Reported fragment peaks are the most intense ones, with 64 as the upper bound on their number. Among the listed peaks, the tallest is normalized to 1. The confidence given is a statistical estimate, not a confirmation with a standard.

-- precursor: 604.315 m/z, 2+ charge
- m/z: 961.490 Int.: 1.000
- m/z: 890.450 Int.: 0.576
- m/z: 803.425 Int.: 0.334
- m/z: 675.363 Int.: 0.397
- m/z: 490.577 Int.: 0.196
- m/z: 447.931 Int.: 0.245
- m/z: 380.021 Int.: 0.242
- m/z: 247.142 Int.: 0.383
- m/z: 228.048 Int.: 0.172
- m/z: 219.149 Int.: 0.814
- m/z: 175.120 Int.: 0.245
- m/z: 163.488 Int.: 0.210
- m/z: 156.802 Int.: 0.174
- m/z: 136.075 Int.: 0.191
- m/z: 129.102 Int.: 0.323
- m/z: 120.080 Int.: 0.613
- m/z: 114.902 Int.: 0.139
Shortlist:
* VFASQWLNSR | 99%
Theoretical neutral mass: 1206.6146 Da
Intensity explained: 70%
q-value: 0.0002
Organism: Homo sapiens
Neutral mass: 1206.615 Da
Stretches of unproven order: V1-F2, W6-S9
Peak identities: y8 961.490 | a2 219.149 | Imm-F 120.080 | y7 890.450 | y5 675.363 | b2 247.142 | y6 803.425 | y1 175.120

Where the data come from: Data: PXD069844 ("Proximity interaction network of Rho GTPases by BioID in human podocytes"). Derived from Homo sapiens. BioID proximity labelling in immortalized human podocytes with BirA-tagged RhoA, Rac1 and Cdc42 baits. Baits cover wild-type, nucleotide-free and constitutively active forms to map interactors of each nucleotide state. Sample conditions: material: immortalized podocytes, streptavidin pulldown. Digestion protease: trypsin. The mass spectrometer was Orbitrap Fusion.